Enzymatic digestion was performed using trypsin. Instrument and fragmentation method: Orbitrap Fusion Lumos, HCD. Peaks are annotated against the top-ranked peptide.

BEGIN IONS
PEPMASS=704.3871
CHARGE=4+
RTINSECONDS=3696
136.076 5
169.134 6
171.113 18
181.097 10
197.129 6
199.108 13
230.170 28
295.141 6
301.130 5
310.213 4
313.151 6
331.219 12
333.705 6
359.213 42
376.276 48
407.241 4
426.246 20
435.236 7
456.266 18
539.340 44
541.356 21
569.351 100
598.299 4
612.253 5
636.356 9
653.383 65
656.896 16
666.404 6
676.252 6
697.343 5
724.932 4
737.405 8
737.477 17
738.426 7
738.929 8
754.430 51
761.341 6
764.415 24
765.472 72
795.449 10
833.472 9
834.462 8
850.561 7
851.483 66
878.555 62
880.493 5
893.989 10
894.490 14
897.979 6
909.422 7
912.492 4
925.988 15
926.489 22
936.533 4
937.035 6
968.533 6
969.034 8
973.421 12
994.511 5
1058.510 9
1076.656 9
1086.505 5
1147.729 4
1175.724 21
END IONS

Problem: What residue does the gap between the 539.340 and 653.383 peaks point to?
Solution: With a residue mass of 114.043, asparagine (N) matches the gap of 114.043.

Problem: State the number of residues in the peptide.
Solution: 21 residues long.

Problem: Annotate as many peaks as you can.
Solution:
569.351 → b3+
765.472 → b5+
851.483 → y5+
653.383 → y3+
878.555 → b6+
754.430 → y4+
376.276 → y1+
539.340 → y2+
359.213 → b1+
230.170 → cleaved tag
926.489 → b15++ isotope
541.356 → a3+
1175.724 → b9+
426.246 → y5++
171.113 → int. GI
456.266 → b2+
737.477 → a5+
656.896 → b10++
925.988 → b15++
199.108 → int. PT
331.219 → a1+
181.097 → int. PT-H2O
795.449 → b12++
1076.656 → b8+
833.472 → y5-H2O+
636.356 → y3-NH3+
738.929 → b11++ isotope
737.405 → y4-NH3+
834.462 → y5-NH3+
738.426 → b11++
435.236 → int. PTVH
850.561 → a6+
295.141 → int. PTN-H2O
197.129 → int. PV
169.134 → int. PV-CO
313.151 → int. PTN
666.404 → b4+
301.130 → int. HY
136.076 → Imm-Y
598.299 → int. PTVHY
310.213 → int. IPV
1147.729 → a9+

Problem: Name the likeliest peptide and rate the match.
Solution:
  (tmt)-EPIPVLPTVHYNM(ox)GGIPTNYK(tmt): high, 99%

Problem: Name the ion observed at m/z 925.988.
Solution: Ion: b15++. m/z: 925.988. Corresponds to the first 15 residues (EPIPVLPTVHYNMGG), charge 2+.

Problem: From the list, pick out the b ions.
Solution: b1, b2, b3, b4, b5, b6, b8, b9, b10, b11, b12 and b15.

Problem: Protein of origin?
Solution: Succinate dehydrogenase [ubiquinone] flavoprotein subunit, mitochondrial (Sdha, Q8K2B3), residues 398 to 418.